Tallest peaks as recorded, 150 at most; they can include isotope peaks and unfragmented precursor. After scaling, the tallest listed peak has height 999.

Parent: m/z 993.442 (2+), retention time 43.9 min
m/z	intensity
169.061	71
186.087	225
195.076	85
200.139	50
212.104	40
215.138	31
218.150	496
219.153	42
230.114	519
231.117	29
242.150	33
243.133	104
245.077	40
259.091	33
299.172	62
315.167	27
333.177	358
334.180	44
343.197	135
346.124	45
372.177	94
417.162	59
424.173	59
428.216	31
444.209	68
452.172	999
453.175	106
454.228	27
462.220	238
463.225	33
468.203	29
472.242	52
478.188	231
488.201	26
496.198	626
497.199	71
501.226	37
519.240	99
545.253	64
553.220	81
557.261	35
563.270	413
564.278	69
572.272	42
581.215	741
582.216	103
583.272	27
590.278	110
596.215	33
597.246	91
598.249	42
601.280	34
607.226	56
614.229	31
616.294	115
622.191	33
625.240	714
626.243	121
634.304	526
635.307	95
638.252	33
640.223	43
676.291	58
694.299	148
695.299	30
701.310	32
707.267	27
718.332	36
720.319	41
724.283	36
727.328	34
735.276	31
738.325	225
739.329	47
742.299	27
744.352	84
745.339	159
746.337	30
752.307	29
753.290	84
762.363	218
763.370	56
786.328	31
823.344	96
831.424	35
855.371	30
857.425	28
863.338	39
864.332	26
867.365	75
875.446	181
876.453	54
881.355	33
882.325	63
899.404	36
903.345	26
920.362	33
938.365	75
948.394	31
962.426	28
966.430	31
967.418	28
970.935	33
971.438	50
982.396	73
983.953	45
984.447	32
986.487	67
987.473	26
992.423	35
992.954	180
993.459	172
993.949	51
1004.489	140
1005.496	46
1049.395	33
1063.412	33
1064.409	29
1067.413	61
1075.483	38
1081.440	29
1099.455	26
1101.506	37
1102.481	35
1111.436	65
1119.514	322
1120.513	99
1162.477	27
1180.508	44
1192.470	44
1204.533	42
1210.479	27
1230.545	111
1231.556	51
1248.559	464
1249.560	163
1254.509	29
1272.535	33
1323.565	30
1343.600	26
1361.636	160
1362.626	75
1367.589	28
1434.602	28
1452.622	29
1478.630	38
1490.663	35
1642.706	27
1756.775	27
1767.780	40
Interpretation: TQLEELEDELQATEDAK with an aluminium ion in place of three protons (+23.958 Da); the site is not settled (high, 90%)
Precursor neutral mass: 1984.869 Da
Marked peaks:
y2-H2O 200.139
b2-H2O 212.104
internal EL-CO 215.138
y2 218.150
y2 M+1 219.153
b2 230.114
b2 M+1 231.117
internal QL 242.150
internal EL 243.133
internal ED 245.077
y3-H2O 315.167
y3 333.177
y3 M+1 334.180
b3 343.197
internal TED 346.124
internal ELE 372.177
internal ATED 417.162
y4-H2O 444.209
y4 462.220
y4 M+1 463.225
a4 468.203
b4-H2O 478.188
b4 496.198
b4 M+1 497.199
y5-H2O 545.253
y5 563.270
y5 M+1 564.278
a5 597.246
a5 M+1 598.249
b5-H2O 607.226
y6-H2O 616.294
b5 625.240
b5 M+1 626.243
y6 634.304
y6 M+1 635.307
b6-H2O 720.319
b6 738.325
b6 M+1 739.329
y7-H2O 744.352
y7-NH3 745.339
y7-NH3 M+1 746.337
y7 762.363
y7 M+1 763.370
b7 867.365
y8 875.446
y8 M+1 876.453
b8 982.396
y9-H2O 986.487
y9 1004.489
y9 M+1 1005.496
y10-H2O 1101.506
y10-NH3 1102.481
b9 1111.436
y10 1119.514
y10 M+1 1120.513
y11-H2O 1230.545
y11-H2O M+1 1231.556
y11 1248.559
y11 M+1 1249.560
y12 1361.636
y15 1756.775

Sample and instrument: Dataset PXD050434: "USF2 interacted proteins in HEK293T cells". organism=Homo sapiens. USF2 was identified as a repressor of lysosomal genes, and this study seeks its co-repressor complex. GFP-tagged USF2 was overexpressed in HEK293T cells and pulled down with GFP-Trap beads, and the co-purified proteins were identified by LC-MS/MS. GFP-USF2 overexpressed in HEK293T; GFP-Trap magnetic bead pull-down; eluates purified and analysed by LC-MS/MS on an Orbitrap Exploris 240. Cleavage enzyme: trypsin. MS instrument: Orbitrap Exploris 240 | fragmentation: HCD.